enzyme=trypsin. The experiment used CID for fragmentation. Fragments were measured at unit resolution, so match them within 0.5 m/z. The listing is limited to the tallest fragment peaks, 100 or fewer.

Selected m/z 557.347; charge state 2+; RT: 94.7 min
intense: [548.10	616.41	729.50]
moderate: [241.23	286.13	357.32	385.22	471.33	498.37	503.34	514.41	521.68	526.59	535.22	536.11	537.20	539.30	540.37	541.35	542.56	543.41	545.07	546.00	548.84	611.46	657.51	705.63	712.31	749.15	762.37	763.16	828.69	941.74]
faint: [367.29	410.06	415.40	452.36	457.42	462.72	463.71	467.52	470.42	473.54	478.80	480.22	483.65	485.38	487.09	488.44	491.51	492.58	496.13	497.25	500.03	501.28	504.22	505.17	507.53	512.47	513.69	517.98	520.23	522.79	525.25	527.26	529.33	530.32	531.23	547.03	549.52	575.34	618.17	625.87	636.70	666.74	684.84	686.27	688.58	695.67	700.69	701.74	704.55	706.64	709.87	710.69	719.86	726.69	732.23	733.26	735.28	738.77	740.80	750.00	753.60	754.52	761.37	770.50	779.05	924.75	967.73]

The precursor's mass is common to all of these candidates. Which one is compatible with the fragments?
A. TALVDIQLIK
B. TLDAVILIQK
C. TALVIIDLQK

Selected: C, TALVIIDLQK. In terms of matched b and y ions, the counts are 9 for A, 5 for B and 12 for C.

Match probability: 0.99
Identified fragments: 286.13 is b3; 357.32 is a4; 367.29 is b4-18; 385.22 is b4; 470.42 is a5; 471.33 is y8^2; 498.37 is b5; 503.34 is y4; 504.22 is y4 iso1; 548.10 is parent-18^2; 611.46 is b6; 616.41 is y5; 729.50 is y6; 828.69 is y7; 941.74 is y8; 967.73 is b9